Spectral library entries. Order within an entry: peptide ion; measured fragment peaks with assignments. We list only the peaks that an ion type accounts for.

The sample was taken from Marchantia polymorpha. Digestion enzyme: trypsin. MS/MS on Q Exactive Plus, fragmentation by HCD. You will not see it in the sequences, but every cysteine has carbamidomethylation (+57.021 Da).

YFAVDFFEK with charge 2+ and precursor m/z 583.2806
102.055 33 [immonium E]; 120.081 653 [immonium F]; 129.102 69 [y1-H2O]; 130.086 24 [y1-NH3]; 136.075 999 [immonium Y];
143.118 51 [int. AV-CO]; 147.112 63 [y1]; 171.112 28 [int. AV]; 191.118 31 [int. FA-CO]; 219.112 33 [int. FA];
235.107 14 [int. DF-CO]; 249.123 24 [int. FE-CO]; 258.144 57 [y2-H2O]; 263.102 29 [int. DF]; 267.148 15 [int. FF-CO];
276.155 75 [y2]; 277.118 48 [int. FE]; 283.143 812 [a2]; 286.139 81 [int. AVD]; 295.144 31 [int. FF];
311.138 256 [b2]; 362.171 21 [int. VDF]; 382.174 72 [b3]; 405.212 36 [y3-H2O]; 410.170 33 [int. DFF];
423.223 128 [y3]; 424.183 18 [int. FFE]; 433.206 64 [int. FAVD]; 539.212 18 [int. DFFE]; 552.279 24 [y4-H2O];
570.291 158 [y4]; 685.316 153 [y5]; 784.385 192 [y6]; 855.421 635 [y7]; 1002.489 149 [y8]
Match probability: 99%

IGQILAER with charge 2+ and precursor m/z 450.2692
101.071 322 [immonium Q]; 102.055 28 [immonium E]; 112.087 30 [immonium R-NH3]; 143.117 74 [a2]; 157.133 127 [int. LA-CO];
158.092 33 [y1-NH3]; 171.112 203 [b2]; 175.119 302 [y1]; 185.128 84 [int. LA]; 186.087 97 [int. GQ];
199.180 19 [int. IL-CO]; 214.154 61 [int. QI-CO]; 227.175 36 [int. IL]; 242.149 24 [int. QI]; 244.644 46 [y4^2];
271.176 63 [a3]; 287.133 36 [y2-NH3]; 299.171 410 [b3]; 304.161 73 [y2]; 356.210 288 [y6-H2O^2];
358.169 32 [y3-NH3]; 375.198 343 [y3]; 384.260 22 [a4]; 412.254 62 [b4]; 441.263 16 [precursor-H2O^2];
488.282 678 [y4]; 601.365 582 [y5]; 712.398 70 [y6-NH3]; 729.422 210 [y6]; 769.419 170 [y7-NH3];
786.446 999 [y7]
Match probability: 99%